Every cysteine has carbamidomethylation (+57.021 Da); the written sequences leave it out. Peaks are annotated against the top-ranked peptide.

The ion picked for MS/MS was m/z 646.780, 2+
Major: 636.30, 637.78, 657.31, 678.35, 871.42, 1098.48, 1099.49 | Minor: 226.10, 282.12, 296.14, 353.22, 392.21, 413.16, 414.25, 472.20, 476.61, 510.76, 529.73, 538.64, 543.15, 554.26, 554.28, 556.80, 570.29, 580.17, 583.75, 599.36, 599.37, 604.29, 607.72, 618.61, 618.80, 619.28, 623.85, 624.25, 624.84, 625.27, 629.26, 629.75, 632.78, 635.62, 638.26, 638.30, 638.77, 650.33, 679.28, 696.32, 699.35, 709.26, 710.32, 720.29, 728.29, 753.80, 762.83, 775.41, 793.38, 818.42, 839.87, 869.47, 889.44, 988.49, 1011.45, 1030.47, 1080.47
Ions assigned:
678.35: y(6)
793.38: y(7) +D
1011.45: y(9) +MS
1098.48: y(10) +S
282.12: b(3) +GHS
413.16: b(4) +M
1080.47: y(10)-H2O
637.78: p-H2O^2
1099.49: y(10) M+1
Call: GHSMSDPGVSYR
Match probability: 75%

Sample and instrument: Digestion enzyme: trypsin. Recorded on timsTOF Pro.